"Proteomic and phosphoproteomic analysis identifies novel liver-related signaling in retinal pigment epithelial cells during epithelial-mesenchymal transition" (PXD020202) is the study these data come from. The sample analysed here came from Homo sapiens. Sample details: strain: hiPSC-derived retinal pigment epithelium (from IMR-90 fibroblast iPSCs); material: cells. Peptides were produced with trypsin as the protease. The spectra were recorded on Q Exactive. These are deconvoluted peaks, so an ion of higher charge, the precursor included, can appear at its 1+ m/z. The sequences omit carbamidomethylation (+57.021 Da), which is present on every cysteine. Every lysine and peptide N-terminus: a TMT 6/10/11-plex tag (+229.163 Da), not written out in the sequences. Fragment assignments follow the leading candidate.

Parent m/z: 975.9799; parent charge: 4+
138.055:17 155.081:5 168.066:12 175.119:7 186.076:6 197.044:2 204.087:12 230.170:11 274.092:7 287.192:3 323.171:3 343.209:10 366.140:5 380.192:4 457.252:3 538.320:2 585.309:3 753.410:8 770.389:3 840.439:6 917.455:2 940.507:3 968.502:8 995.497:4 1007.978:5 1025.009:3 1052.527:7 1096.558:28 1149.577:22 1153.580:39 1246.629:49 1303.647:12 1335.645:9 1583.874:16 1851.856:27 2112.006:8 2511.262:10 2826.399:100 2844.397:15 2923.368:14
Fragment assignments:
175.119	y1 +R
343.209	y3 +PA
457.252	y4 +N
585.309	y5 +Q
770.389	y7 +GQ
995.497	y9 +PQ
1052.527	y10 +G
1149.577	y11 +P
1246.629	y12 +P
1303.647	y13 +G
1007.978	y20 2+
2112.006	y21 +P
287.192	b1 +G
538.320	b4 +PPG
753.410	b6 +SQ
840.439	b7 +S
968.502	b8 +Q
1096.558	b9 +Q
1153.580	b10 +G
940.507	a8
155.081	int. PG
323.171	int. PPQ
380.192	int. QGPP
230.170	intact tag
Possible peptides: {"GPPGSQSQQGPPQGSLGPPPQGGM[Oxidation]QGPPGPQGQQNPAR": 0.99}
Matched intensity: 50% | Backbone bonds with an ion: 19 of 37 | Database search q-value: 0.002 | Protein match: pre-mRNA 3' end processing protein WDR33 (WDR33, Q9C0J8) | Position in protein: 854-891